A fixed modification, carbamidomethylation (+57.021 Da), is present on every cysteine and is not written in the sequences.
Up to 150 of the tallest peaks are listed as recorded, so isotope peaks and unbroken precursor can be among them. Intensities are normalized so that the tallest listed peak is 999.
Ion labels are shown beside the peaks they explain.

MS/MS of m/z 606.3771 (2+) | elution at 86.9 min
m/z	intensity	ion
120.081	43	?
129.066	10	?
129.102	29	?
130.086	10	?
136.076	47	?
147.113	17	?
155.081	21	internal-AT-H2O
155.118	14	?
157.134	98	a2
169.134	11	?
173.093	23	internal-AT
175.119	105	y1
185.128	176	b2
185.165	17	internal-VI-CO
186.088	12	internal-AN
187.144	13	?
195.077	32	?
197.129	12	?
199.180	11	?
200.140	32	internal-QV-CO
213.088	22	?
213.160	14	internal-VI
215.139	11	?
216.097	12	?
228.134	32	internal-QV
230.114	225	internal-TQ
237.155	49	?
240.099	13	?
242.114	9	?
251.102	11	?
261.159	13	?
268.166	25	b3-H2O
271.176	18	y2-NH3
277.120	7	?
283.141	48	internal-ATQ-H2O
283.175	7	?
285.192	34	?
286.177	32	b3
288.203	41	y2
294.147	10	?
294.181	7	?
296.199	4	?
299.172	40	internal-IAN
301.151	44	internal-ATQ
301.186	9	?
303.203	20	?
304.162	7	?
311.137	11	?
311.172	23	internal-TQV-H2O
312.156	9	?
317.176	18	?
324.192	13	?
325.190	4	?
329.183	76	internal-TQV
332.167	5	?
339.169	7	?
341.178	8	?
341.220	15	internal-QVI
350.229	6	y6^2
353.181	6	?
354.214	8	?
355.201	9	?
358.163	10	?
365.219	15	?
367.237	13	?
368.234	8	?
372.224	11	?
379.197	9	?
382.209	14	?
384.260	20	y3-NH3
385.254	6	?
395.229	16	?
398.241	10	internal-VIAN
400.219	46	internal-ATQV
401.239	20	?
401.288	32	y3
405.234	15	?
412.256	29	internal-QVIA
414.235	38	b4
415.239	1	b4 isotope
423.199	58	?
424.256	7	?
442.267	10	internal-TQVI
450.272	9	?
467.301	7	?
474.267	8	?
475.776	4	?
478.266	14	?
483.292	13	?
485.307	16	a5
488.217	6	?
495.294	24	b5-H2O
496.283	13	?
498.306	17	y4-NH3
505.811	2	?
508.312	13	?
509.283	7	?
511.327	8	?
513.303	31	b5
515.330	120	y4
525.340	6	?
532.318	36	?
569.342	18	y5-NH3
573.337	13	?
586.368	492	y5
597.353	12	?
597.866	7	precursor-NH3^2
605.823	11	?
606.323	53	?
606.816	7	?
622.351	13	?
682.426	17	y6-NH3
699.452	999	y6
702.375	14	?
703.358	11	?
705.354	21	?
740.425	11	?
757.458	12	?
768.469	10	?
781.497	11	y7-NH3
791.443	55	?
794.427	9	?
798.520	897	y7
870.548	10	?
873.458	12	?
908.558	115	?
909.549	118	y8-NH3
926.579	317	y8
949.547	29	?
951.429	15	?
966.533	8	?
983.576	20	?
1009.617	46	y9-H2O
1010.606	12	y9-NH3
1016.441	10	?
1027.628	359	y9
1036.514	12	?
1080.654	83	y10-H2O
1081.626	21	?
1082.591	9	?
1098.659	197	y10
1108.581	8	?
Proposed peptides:
- IATQVIANLIR [confident, 99%]
PTMs: none
Calculated monoisotopic mass: 1210.7398 Da
Mass error: -0.1 ppm
Cleavages seen: 10 of 10
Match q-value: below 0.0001
Source protein: Uncharacterized protein (g.3613, A0A1B6EWE3)
Position in protein: 140-150
Neutral mass: 1210.740 Da

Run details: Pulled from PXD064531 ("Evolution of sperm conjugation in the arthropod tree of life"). Recorded for this sample: organism: Cuerna striata; material: spermatostyles (pooled from several males); extract: SDS-PAGE gel slice, in-gel tryptic digest; fraction: gel slice 2. Enzyme: trypsin. Instrument used: Orbitrap Fusion Lumos.